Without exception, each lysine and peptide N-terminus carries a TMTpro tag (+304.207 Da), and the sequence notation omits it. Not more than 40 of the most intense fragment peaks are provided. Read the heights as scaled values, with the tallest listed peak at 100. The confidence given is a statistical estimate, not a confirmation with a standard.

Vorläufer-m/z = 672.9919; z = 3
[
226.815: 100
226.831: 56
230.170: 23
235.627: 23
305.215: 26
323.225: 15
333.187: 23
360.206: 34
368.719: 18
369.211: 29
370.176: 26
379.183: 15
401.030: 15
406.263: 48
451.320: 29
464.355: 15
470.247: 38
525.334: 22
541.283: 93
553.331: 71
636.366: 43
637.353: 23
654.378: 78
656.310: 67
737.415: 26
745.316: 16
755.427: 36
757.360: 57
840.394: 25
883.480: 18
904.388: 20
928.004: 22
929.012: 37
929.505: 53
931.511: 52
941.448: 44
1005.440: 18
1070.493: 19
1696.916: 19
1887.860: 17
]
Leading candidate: TFTTQETM(+15.99)TN(+0.98)AHSAR
Match confidence: 99%
Not ruled out: -
PTMs: oxidation on M8 and deamidation on N10
Elemental formula: C77[13C]7H134N22[15N]2O31S
Calculated monoisotopic mass: 2015.9543 Da
Mass error: -0.2 ppm
Explained intensity: 58%
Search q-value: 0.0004
Order not shown by the fragments: S13-R15
Peak assignments:
ion	m/z
y5	541.283
b3	654.378
b2	553.331
y6	656.310
y7	757.360
b1	406.263
y9-CH4SO	941.448
b3-H2O	636.366
y4	470.247
b4	755.427
intact tag	305.215
y7-H2O++	370.176
b4-H2O	737.415
y8-CH4SO	840.394
y3	333.187
y4++	235.627
a2	525.334
y8	904.388
b5	883.480
y9	1005.440
y7++	379.183

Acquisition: The digestion used trypsin. Instrument | Orbitrap Fusion Lumos.